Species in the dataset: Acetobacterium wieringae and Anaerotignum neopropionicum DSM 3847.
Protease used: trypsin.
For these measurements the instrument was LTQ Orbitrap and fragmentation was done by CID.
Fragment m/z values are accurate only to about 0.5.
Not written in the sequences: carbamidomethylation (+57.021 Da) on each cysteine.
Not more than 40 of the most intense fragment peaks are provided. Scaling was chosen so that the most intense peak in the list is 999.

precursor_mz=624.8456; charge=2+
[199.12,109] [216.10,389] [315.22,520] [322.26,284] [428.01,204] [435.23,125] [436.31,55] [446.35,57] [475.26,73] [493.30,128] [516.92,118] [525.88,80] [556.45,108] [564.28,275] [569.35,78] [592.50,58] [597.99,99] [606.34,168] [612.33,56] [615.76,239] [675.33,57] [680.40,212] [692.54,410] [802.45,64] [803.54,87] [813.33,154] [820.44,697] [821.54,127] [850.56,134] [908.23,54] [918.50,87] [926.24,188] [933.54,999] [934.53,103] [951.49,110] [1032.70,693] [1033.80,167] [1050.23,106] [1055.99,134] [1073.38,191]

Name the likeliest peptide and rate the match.
#1 VVVTGISFDPSK, probability 90%
#2 SQVLQQELFR as its M+1 isotope, probability 5%
The evidence is split between these peptides.

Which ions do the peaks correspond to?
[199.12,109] [b2] [216.10,389] [y2-H2O] [315.22,520] [n/a] [322.26,284] [n/a] [428.01,204] [n/a] [435.23,125] [n/a] [436.31,55] [n/a] [446.35,57] [y4] [475.26,73] [n/a] [493.30,128] [n/a] [516.92,118] [y10-H2O²⁺] [525.88,80] [y10²⁺] [556.45,108] [n/a] [564.28,275] [n/a] [569.35,78] [b6] [592.50,58] [n/a] [597.99,99] [n/a] [606.34,168] [n/a] [612.33,56] [n/a] [615.76,239] [prec-H2O²⁺] [675.33,57] [n/a] [680.40,212] [y6] [692.54,410] [n/a] [802.45,64] [n/a] [803.54,87] [b8] [813.33,154] [n/a] [820.44,697] [n/a] [821.54,127] [n/a] [850.56,134] [y8] [908.23,54] [n/a] [918.50,87] [b9] [926.24,188] [n/a] [933.54,999] [n/a] [934.53,103] [n/a] [951.49,110] [y9] [1032.70,693] [n/a] [1033.80,167] [n/a] [1050.23,106] [n/a] [1055.99,134] [n/a] [1073.38,191] [n/a]